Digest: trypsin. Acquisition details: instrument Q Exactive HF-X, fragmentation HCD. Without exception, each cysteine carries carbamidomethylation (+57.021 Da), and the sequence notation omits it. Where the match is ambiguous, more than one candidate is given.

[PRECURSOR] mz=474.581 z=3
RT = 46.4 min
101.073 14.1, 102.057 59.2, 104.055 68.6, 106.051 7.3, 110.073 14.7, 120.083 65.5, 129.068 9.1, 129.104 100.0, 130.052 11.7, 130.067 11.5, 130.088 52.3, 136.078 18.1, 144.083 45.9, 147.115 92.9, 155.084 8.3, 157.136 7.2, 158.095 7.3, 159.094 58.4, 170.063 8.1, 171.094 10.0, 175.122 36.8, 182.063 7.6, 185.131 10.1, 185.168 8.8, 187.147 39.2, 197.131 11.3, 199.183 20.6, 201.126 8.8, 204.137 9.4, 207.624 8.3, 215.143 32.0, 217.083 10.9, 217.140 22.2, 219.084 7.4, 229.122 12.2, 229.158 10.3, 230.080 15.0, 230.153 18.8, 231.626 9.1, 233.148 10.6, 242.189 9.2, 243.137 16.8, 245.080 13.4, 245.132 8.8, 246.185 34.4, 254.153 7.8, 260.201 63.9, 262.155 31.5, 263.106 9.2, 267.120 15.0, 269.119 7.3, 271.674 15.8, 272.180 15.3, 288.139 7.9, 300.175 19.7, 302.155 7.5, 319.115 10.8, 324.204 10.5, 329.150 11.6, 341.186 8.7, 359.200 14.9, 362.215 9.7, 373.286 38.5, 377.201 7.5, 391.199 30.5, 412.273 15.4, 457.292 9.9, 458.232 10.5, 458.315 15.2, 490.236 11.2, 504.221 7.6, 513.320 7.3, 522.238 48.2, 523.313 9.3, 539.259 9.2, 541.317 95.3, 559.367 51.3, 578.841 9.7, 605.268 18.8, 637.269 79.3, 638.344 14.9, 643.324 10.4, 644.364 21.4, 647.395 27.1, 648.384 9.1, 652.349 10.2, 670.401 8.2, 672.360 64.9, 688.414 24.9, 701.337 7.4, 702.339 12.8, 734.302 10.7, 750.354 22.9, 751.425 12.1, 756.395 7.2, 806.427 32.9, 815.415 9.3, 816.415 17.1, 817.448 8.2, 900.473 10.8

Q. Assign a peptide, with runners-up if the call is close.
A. TKEMDEEWLLK [0.90]

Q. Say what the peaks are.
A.
ion	m/z
y1-H2O	129.104
y1	147.115
imm M	104.055
y2	260.201
imm E	102.057
imm W	159.094
y1-NH3	130.088
y4	559.367
y3^2+	187.147
y3	373.286
y5	688.414
b2	230.153
b5	605.268
y4-NH3^2+	271.674
b3	359.200
b4	490.236
y7-NH3^2+	458.232
b3-H2O^2+	171.094
y2-H2O	242.189
b3-H2O	341.186
y5-H2O	670.401
y6	817.448
int(KEMD)	504.221

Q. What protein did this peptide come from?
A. Pyruvate dehydrogenase E1 component subunit alpha (pdhA, A0A1D2LH44, Brochothrix thermosphacta), residues 286 to 296.

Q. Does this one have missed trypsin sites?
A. 1 found, after K2.